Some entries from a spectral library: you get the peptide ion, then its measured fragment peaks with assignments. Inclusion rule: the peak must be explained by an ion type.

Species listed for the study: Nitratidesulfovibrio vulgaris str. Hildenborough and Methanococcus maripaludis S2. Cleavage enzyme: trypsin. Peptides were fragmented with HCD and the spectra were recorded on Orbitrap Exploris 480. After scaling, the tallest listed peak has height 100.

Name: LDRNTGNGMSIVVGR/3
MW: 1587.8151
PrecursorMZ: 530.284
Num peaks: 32
104.0533 22 immonium M
175.1199 14 y1
185.1654 10 int(IV-CO)
201.1247 8 a2
213.1608 6 int(IV)
215.1156 3 y2-NH3
232.1417 11 y2
300.1926 4 int(SIV)
314.1858 4 y3-NH3
331.2102 36 y3
386.1935 3 b7 2+
405.6992 9 b8-H2O 2+
406.1913 7 b8-NH3 2+
414.7037 13 b8 2+
430.2792 82 y4
471.2218 3 b9-H2O 2+
514.7356 9 b10-H2O 2+
515.2292 6 b10-NH3 2+
543.3640 37 y5
630.3963 100 y6
657.3366 8 b6
761.4431 8 y7
771.3784 11 b7
800.4081 8 a8
810.3880 6 b8-H2O
818.4643 7 y8
828.3994 46 b8
931.4490 7 a9
942.4112 4 b9-NH3
959.4431 10 b9
1028.4652 12 b10-H2O
1046.4744 10 b10
Estimated confidence: confident, 99%

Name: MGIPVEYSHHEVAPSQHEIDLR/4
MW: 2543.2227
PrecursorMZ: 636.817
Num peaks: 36
104.0533 15 immonium M
110.0718 18 immonium H
169.1342 34 int(PV-CO)
175.1197 7 y1
189.0698 46 b2
197.1292 17 int(PV)
274.1614 6 a3
288.2042 100 y2
302.1544 18 b3
326.1730 12 int(PVE)
391.7134 11 y6 2+
510.9286 7 y13 3+
516.3166 12 y4
547.7845 34 y9 2+
561.5292 44 y19 4+
561.7791 50 y19 4+ isotope
583.3048 12 y10 2+
632.8377 6 y11 2+
639.9787 8 y16 3+
645.3600 20 y5
682.9963 23 y17 3+
697.3544 6 y12 2+
713.3276 9 int(PVEYSH)
716.0188 20 y18 3+
748.3698 89 y19 3+
765.8895 13 y13 2+
782.4197 19 y6
834.4189 6 y14 2+
877.9376 8 y15 2+
959.4703 8 y16 2+
997.5056 7 y8
1015.4819 6 y17-NH3 2+
1023.9882 20 y17 2+
1094.5625 26 y9
1165.5953 10 y10
1264.6704 6 y11
Estimated confidence: confident, 99%

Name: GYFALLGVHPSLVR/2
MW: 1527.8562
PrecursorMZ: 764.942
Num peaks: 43
110.0717 6 immonium H
120.0812 19 immonium F
136.0762 5 immonium Y
175.1196 8 y1
185.1295 2 int(AL)
193.0979 7 a2
219.1134 3 int(FA)
221.0930 6 b2
274.1885 2 y2
332.1987 4 int(FAL)
368.1620 33 b3
382.1761 1 int(YFA)
411.2055 4 a4
432.7578 5 y8 2+
439.1993 35 b4
474.3072 3 y4
489.3006 10 y9 2+
524.2887 12 a5
545.8428 9 y10 2+
552.2836 18 b5
554.3340 2 y5-NH3
571.3586 39 y5
581.3646 10 y11 2+
637.3735 4 a6
654.8963 9 y12 2+
665.3682 5 b6
694.3987 2 a7
708.4180 43 y6
722.3932 5 b7
755.9331 3 precursor-H2O 2+
756.4206 2 precursor-NH3 2+
793.4642 2 a8
803.4534 2 b8-H2O
807.4884 15 y7
821.4639 3 b8
847.4821 2 y8-NH3
864.5084 100 y8
930.5258 2 a9
958.5205 7 b9
977.5932 60 y9
1090.6779 24 y10
1161.7151 16 y11
1308.7798 4 y12
Estimated confidence: confident, 99%

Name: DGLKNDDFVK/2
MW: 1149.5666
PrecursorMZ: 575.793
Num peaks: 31
120.0809 26 immonium F
129.1025 100 y1-H2O
130.0865 29 y1-NH3
143.1185 8 int(GL-CO)
147.1131 67 y1
171.1134 4 int(GL)
242.1873 6 int(LK)
246.1818 16 y2
345.1047 4 int(NDD)
379.6703 4 b7 2+
393.2497 17 y3
424.7158 4 y7-NH3 2+
433.2252 24 y7 2+
489.7682 8 y8 2+
492.1741 9 int(NDDF)
508.2806 12 y4
511.2573 4 b5-NH3
518.2783 42 y9 2+
566.7891 16 precursor-H2O 2+
567.2817 19 precursor-NH3 2+
623.3066 6 y5
643.3049 13 b6
719.3360 10 y6-H2O
720.3273 5 y6-NH3
737.3487 48 y6
741.3052 5 b7-NH3
758.3337 31 b7
865.4436 35 y7
877.4036 5 a8
905.4023 23 b8
1004.4728 10 b9
Estimated confidence: confident, 99%

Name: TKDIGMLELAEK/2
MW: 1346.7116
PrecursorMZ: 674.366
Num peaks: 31
129.1026 100 y1-H2O
130.0873 5 y1-NH3
147.1133 10 y1
185.1293 4 int(LA)
212.1401 10 b2-H2O
230.1506 33 b2
258.1454 7 y2-H2O
276.1548 7 y2
286.1392 4 int(DIG)
327.1665 7 b3-H2O
345.1779 33 b3
347.1939 11 y3
417.1841 3 int(DIGM)
430.2699 6 a4
431.1977 3 int(GMLE)
458.2632 11 b4
460.2782 17 y4
589.3222 11 y5
615.3221 5 y11-NH3 2+
623.8399 18 y11 2+
646.3262 3 b6
665.3542 7 precursor-H2O 2+
702.4052 12 y6
833.4421 9 y7
888.4554 6 b8
890.4685 67 y8
1001.5461 3 b9
1003.5531 35 y9
1072.5785 3 b10
1100.5730 3 y10-H2O
1118.5793 89 y10
Estimated confidence: confident, 99%